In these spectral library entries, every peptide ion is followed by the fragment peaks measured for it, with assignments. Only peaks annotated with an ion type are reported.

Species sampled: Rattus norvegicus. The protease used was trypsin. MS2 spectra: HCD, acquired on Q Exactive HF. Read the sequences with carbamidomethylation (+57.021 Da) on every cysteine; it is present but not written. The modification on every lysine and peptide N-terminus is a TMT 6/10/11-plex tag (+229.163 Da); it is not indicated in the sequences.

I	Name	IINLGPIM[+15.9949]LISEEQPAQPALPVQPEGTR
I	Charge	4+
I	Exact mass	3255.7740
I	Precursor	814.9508
# Product m/z	Relative	annotation
101.072	192	Imm-Q
175.119	124	y1
230.171	164	tag ion
282.182	119	int PAL
297.157	475	int QPA
343.256	134	b1
358.180	167	int PIM[+15.9949]
559.287	235	y5
570.379	150	b3
683.467	313	b4
687.342	133	y6
740.489	582	b5
883.465	999	y8
950.621	198	b7
1067.580	119	y10
1097.653	161	b8
1164.636	761	y11
1210.735	109	b9
1323.819	125	b10
Posterior probability: 0.99

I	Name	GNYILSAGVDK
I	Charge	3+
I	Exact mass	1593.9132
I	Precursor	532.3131
# Product m/z	Relative	annotation
136.076	293	Imm-Y
230.171	634	tag ion
376.276	999	y1
401.232	116	b2
491.304	565	y2
536.304	127	a3
564.299	834	b3
647.394	403	y4
649.391	100	a4
677.383	522	b4
805.466	135	y6
859.490	81	b6-18
1005.555	95	b8
Posterior probability: 0.99